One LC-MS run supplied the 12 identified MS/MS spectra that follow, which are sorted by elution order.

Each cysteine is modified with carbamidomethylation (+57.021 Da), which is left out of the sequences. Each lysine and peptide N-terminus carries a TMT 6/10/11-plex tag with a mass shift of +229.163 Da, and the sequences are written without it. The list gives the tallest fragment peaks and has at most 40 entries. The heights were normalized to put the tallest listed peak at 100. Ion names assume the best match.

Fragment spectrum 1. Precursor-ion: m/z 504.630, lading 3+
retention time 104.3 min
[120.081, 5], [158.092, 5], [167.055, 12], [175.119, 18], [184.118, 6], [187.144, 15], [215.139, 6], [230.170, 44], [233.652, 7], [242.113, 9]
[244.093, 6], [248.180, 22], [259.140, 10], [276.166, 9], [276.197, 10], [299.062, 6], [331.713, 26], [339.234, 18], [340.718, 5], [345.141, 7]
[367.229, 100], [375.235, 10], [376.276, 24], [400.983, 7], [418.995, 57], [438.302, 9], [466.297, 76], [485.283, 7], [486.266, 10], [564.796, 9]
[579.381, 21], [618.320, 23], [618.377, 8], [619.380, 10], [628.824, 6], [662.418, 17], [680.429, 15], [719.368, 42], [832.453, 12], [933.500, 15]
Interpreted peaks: 175.119 (y1); 276.166 (y2); 375.235 (y3); 618.320 (y5); 719.368 (y6); 832.453 (y7); 933.500 (y8); 367.229 (b1); 184.118 (b1++); 466.297 (b2); 233.652 (b2++); 579.381 (b3); 680.429 (b4); 340.718 (b4++); 158.092 (y1-NH3); 259.140 (y2-NH3); 485.283 (y4-H2O); 486.266 (y4-NH3); 662.418 (b4-H2O); 331.713 (b4-H2O++); 339.234 (a1); 438.302 (a2); 187.144 (int(LT-CO)); 215.139 (int(LT)); 244.093 (int(DQ)); 345.141 (int(TDQ)); 230.170 (whole tag)
Proposed peptide: HVLTLTDQVTR [99%]
Formula: C63[13C]4H115N18[15N]O20
Intensity explained: 74%

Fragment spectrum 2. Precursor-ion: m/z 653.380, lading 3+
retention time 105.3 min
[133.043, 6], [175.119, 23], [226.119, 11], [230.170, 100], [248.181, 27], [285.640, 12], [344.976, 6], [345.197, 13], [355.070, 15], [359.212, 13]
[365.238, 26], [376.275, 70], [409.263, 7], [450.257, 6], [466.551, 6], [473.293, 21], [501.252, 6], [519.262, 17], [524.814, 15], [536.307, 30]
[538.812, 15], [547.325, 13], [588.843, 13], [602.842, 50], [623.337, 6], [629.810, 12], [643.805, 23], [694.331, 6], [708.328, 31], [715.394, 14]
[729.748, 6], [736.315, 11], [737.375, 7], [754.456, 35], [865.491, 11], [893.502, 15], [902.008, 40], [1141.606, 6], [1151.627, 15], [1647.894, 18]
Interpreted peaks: 175.119 (y1); 754.456 (y6); 1141.606 (y10); 409.263 (b3++); 473.293 (b5++); 538.812 (b6++); 602.842 (b7++); 715.394 (b9++); 865.491 (y7-NH3); 230.170 (whole tag)
Proposed peptide: TKEAGMQPQLQIR [99%]
Formula: C79[13C]8H150N22[15N]2O24S
Intensity explained: 36%

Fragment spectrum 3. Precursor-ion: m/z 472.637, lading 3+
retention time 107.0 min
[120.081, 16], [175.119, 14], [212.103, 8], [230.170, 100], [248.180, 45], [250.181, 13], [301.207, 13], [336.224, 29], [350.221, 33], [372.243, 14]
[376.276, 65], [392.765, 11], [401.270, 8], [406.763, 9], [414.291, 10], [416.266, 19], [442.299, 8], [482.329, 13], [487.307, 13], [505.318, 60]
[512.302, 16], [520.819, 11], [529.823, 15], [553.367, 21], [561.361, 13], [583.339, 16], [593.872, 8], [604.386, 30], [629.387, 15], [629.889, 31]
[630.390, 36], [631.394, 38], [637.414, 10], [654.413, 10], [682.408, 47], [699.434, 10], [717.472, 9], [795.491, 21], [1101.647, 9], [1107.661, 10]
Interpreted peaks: 376.276 (y1); 505.318 (y2); 604.386 (y3); 717.472 (y4); 250.181 (b2++); 699.434 (b4); 350.221 (b4++); 406.763 (b5++); 520.819 (b7++); 487.307 (y2-H2O); 482.329 (b2-NH3); 553.367 (b3-NH3); 682.408 (b4-NH3); 795.491 (b5-NH3); 512.302 (b7-NH3++); 230.170 (whole tag)
Proposed peptide: LRAELVEK [99%]
Formula: C58[13C]8H116N14[15N]2O17
Intensity explained: 54%

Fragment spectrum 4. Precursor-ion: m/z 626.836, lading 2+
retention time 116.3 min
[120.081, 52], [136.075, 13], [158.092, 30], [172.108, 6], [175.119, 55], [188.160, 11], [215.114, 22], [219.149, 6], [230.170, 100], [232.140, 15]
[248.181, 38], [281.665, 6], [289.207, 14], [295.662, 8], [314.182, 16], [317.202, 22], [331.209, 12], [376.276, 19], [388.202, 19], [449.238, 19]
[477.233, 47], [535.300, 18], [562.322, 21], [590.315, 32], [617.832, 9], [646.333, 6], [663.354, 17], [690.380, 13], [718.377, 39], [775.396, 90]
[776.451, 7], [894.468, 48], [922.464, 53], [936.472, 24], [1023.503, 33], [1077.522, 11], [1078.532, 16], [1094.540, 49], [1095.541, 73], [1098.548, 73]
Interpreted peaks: 175.119 (y1); 232.140 (y2); 331.209 (y3); 535.300 (y5); 663.354 (y6); 936.472 (y8); 317.202 (b1); 477.233 (b2); 590.315 (b3); 718.377 (b4); 775.396 (b5); 922.464 (b6); 158.092 (y1-NH3); 215.114 (y2-NH3); 314.182 (y3-NH3); 646.333 (y6-NH3); 289.207 (a1); 449.238 (a2); 562.322 (a3); 690.380 (a4); 894.468 (a6); 617.832 (p-H2O++); 120.081 (F immonium); 230.170 (whole tag)
Proposed peptide: SCLQGFVGR [99%]
Formula: C51[13C]4H90N15[15N]O15S
Intensity explained: 67%

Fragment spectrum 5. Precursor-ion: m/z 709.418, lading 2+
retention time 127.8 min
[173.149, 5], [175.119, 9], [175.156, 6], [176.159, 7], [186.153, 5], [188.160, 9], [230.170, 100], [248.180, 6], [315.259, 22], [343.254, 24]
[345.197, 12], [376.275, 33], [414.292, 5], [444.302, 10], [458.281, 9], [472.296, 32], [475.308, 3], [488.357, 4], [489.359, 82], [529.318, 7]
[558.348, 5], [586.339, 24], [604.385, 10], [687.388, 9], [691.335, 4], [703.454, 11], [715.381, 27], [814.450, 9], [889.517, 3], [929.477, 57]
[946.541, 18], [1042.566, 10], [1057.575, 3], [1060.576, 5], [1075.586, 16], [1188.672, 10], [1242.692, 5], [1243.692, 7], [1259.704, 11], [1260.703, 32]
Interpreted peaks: 376.275 (y1); 489.359 (y2); 604.385 (y3); 703.454 (y4); 889.517 (y6); 946.541 (y7); 1075.586 (y8); 343.254 (b1); 472.296 (b2); 529.318 (b3); 586.339 (b4); 715.381 (b5); 814.450 (b6); 929.477 (b7); 1042.566 (b8); 1057.575 (y8-H2O); 315.259 (a1); 444.302 (a2); 558.348 (a4); 687.388 (a5); 230.170 (whole tag)
Proposed peptide: LEGGEVDLK [99%]
Formula: C57[13C]8H110N12[15N]2O20
Intensity explained: 77%

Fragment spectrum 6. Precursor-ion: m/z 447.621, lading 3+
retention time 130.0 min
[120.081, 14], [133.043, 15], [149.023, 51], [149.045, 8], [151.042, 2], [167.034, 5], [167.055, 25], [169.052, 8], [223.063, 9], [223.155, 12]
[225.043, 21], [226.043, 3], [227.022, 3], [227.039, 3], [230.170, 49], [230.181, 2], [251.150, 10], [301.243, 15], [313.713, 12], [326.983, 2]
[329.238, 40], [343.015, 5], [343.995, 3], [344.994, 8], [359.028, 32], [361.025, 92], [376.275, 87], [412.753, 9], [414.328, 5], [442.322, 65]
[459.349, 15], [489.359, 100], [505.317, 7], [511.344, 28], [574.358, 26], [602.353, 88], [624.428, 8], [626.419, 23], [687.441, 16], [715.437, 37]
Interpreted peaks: 376.275 (y1); 489.359 (y2); 626.419 (y3); 313.713 (y3++); 329.238 (b1); 442.322 (b2); 602.353 (b3); 715.437 (b4); 301.243 (a1); 414.328 (a2); 574.358 (a3); 687.441 (a4); 223.155 (int(LH-CO)); 251.150 (int(LH)); 133.043 (C(cam) immonium); 230.170 (whole tag)
Proposed peptide: VLCLHLK [99%]
Formula: C56[13C]8H111N13[15N]2O13S
Intensity explained: 62%

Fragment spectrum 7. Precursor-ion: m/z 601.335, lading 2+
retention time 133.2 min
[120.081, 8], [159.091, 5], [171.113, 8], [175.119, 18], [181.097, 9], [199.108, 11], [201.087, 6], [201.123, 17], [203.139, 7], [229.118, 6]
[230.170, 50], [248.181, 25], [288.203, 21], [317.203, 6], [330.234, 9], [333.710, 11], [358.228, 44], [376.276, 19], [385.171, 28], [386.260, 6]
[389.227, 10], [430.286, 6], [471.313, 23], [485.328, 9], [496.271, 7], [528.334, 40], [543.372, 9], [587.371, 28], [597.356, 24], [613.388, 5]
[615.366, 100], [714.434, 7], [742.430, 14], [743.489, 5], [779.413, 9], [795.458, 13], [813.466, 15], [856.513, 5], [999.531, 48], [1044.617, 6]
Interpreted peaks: 203.139 (y2); 358.228 (b1); 471.313 (b2); 528.334 (b3); 615.366 (b4); 813.466 (b6); 999.531 (b8); 597.356 (b4-H2O); 795.458 (b6-H2O); 330.234 (a1); 587.371 (a4); 171.113 (int(LG)); 181.097 (int(PT-H2O)); 199.108 (int(PT)); 201.123 (int(DL-CO)); 229.118 (int(DL)); 385.171 (int(PTAD)); 230.170 (whole tag)
Proposed peptide: QLGSPTADLA [99%]
Formula: C49[13C]4H89N12[15N]O18
Intensity explained: 69%

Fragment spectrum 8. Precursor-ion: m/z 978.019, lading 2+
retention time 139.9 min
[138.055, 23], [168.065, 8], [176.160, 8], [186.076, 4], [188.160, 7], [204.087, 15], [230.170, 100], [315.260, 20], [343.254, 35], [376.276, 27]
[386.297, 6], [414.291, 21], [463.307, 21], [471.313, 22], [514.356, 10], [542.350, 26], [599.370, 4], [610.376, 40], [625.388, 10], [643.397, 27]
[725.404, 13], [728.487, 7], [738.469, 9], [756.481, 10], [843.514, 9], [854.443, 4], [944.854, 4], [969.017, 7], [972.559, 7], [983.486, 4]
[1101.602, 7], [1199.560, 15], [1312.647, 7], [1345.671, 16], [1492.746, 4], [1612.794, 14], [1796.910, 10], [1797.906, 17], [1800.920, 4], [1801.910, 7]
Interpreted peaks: 376.276 (y1); 463.307 (y2); 610.376 (y3); 725.404 (y4); 854.443 (y5); 983.486 (y6); 1199.560 (y8); 1312.647 (y9); 1612.794 (y13); 343.254 (b1); 414.291 (b2); 471.313 (b3); 542.350 (b4); 643.397 (b5); 756.481 (b6); 843.514 (b7); 972.559 (b8); 1101.602 (b9); 1345.671 (b11); 1492.746 (b12); 625.388 (b5-H2O); 738.469 (b6-H2O); 315.260 (a1); 386.297 (a2); 514.356 (a4); 728.487 (a6); 969.017 (p-H2O++); 230.170 (whole tag)
Proposed peptide: LAGATISEEEDFSK [99%]
Formula: C80[13C]8H141N17[15N]2O30
Intensity explained: 82%

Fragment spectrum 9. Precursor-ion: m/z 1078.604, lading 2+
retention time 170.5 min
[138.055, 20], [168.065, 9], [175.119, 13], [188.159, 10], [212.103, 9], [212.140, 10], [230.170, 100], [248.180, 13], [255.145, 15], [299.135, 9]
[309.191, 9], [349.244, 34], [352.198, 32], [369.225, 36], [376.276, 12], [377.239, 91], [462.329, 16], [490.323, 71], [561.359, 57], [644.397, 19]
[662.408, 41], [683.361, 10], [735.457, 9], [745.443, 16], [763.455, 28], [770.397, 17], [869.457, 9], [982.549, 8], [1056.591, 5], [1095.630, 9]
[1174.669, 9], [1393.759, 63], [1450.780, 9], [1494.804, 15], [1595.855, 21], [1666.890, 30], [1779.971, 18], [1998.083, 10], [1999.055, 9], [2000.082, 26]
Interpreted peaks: 175.119 (y1); 369.225 (y3); 683.361 (y5); 770.397 (y6); 869.457 (y7); 982.549 (y8); 1095.630 (y9); 1393.759 (y12); 1494.804 (y13); 1595.855 (y14); 1666.890 (y15); 1779.971 (y16); 377.239 (b1); 490.323 (b2); 561.359 (b3); 662.408 (b4); 763.455 (b5); 1174.669 (b9); 255.145 (y2-NH3); 352.198 (y3-NH3); 644.397 (b4-H2O); 745.443 (b5-H2O); 349.244 (a1); 462.329 (a2); 735.457 (a5); 212.103 (int(PN)); 299.135 (int(PNS)); 230.170 (whole tag)
Proposed peptide: FLATTPNSLLVSWQPPR [99%]
Formula: C98[13C]4H159N24[15N]O26
Intensity explained: 85%

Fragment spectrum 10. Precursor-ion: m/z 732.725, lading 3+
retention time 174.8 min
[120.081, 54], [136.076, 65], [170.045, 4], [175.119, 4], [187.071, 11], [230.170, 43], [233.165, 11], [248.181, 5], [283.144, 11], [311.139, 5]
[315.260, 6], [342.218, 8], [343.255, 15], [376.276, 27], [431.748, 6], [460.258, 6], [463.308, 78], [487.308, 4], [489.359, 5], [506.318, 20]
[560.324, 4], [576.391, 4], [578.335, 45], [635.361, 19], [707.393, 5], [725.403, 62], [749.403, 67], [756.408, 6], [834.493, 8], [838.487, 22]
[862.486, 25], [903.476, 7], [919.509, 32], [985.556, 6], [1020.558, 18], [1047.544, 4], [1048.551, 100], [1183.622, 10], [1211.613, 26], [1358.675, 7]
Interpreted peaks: 376.276 (y1); 463.308 (y2); 578.335 (y3); 725.403 (y4); 838.487 (y5); 985.556 (y6); 343.255 (b1); 506.318 (b2); 635.361 (b3); 749.403 (b4); 862.486 (b5); 919.509 (b6); 1048.551 (b7); 1211.613 (b8); 1358.675 (b9); 560.324 (y3-H2O); 707.393 (y4-H2O); 315.260 (a1); 834.493 (a5); 1020.558 (a7); 1183.622 (a8); 187.071 (int(GE)); 283.144 (int(YF-CO)); 311.139 (int(YF)); 120.081 (F immonium); 136.076 (Y immonium); 230.170 (whole tag)
Proposed peptide: LYENLGEYFIFDSK [99%]
Formula: C99[13C]8H156N18[15N]2O29
Intensity explained: 91%

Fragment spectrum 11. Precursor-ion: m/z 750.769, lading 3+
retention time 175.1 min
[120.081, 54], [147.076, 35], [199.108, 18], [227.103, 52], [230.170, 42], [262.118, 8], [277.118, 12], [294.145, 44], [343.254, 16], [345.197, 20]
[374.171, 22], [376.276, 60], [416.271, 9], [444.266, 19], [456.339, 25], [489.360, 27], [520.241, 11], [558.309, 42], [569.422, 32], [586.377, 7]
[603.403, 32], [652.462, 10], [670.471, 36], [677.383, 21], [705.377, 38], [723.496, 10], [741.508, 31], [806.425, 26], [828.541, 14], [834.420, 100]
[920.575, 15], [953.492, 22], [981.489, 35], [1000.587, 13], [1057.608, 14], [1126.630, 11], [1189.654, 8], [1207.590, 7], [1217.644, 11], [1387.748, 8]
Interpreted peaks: 376.276 (y1); 489.360 (y2); 603.403 (y3); 920.575 (y6); 343.254 (b1); 456.339 (b2); 569.422 (b3); 670.471 (b4); 741.508 (b5); 828.541 (b6); 1000.587 (b8); 1057.608 (b9); 1217.644 (b10); 1387.748 (b12); 586.377 (y3-NH3); 652.462 (b4-H2O); 723.496 (b5-H2O); 1189.654 (a10); 262.118 (int(FN)); 120.081 (F immonium); 230.170 (whole tag)
Proposed peptide: LLLTASGDGCLGIFNIK [99%]
Formula: C96[13C]8H174N22[15N]2O28S
Intensity explained: 46%

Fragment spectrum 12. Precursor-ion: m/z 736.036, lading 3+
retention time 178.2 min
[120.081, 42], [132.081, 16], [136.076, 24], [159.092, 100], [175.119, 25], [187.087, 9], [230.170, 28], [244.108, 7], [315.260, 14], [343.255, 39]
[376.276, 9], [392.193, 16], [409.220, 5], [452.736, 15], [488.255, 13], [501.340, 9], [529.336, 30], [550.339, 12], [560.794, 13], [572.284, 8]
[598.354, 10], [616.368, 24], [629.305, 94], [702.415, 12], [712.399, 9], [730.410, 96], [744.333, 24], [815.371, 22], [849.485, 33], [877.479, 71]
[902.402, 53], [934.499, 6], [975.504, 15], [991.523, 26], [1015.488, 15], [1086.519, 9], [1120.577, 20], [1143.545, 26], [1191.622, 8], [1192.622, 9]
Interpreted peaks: 175.119 (y1); 409.220 (y3); 572.284 (y4); 629.305 (y5); 744.333 (y6); 815.371 (y7); 902.402 (y8); 1015.488 (y9); 1086.519 (y10); 1143.545 (y11); 343.255 (b1); 529.336 (b2); 616.368 (b3); 730.410 (b4); 877.479 (b5); 1120.577 (b7); 1191.622 (b8); 392.193 (y3-NH3); 598.354 (b3-H2O); 712.399 (b4-H2O); 315.260 (a1); 501.340 (a2); 702.415 (a4); 849.485 (a5); 244.108 (int(WG)); 120.081 (F immonium); 136.076 (Y immonium); 159.092 (W immonium); 230.170 (whole tag); 1192.622 (b8 13C)
Proposed peptide: LWSNFWGALSADGYYAR [99%]
Formula: C102[13C]4H145N24[15N]O27
Intensity explained: 87%

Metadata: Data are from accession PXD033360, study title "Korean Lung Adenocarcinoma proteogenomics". The sample was taken from Homo sapiens. Experimental condition: material: lung tissue; clinical group: never-smoker lung adenocarcinoma without EGFR or ALK alteration; extract: tryptic peptides, high-pH reversed-phase fraction, global proteome; fraction: 6. Protease: trypsin. These are HCD spectra acquired on Q Exactive.